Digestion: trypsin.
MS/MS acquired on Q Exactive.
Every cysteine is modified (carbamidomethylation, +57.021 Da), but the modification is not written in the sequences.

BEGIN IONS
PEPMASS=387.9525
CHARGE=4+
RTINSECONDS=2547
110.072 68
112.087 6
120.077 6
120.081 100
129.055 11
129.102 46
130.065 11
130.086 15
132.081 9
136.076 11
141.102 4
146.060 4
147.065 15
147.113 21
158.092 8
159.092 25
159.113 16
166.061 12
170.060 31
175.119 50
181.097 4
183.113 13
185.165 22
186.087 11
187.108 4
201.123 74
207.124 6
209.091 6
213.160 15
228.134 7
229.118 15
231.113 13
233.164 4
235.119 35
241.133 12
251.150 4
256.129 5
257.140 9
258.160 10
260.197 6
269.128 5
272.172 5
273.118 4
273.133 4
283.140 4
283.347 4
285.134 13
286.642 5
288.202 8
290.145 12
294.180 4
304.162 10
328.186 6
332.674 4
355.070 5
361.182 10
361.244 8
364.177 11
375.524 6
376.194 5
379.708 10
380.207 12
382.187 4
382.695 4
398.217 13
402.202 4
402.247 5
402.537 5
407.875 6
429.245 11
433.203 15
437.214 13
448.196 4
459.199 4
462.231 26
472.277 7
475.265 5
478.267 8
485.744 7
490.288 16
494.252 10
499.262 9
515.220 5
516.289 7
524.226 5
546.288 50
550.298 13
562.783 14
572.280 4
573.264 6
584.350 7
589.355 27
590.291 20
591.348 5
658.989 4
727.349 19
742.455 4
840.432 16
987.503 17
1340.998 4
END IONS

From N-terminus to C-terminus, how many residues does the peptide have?
The peptide has 13 residues.

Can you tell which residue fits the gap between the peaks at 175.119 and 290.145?
Taking the difference yields 115.026, in agreement with aspartate (D), residue mass 115.027.

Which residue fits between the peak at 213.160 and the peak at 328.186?
The spacing of 115.026 matches aspartate (D), whose residue mass is 115.027.

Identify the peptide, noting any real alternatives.
VLDPHFLHQTADR
Posterior probability: 99%
Could also be: none found

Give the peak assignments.
mz,ion
175.119,y1
290.145,y2
361.182,y3
181.097,y3++
462.231,y4
590.291,y5
727.349,y6
364.177,y6++
840.432,y7
987.503,y8
494.252,y8++
562.783,y9++
375.524,y9+++
407.875,y10+++
213.160,b2
328.186,b3
158.092,y1-NH3
273.118,y2-NH3
572.280,y5-H2O
573.264,y5-NH3
286.642,y5-H2O++
485.744,y8-NH3++
185.165,a2
382.187,int(PHF)
398.217,int(HFL)
110.072,H immonium
112.087,R-NH3 immonium
120.081,F immonium

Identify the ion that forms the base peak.
The signal at m/z 120.081 is annotated F immonium: the immonium ion of phenylalanine.

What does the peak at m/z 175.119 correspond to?
The signal at m/z 175.119 is annotated y1: the last residue (R), charge 1+.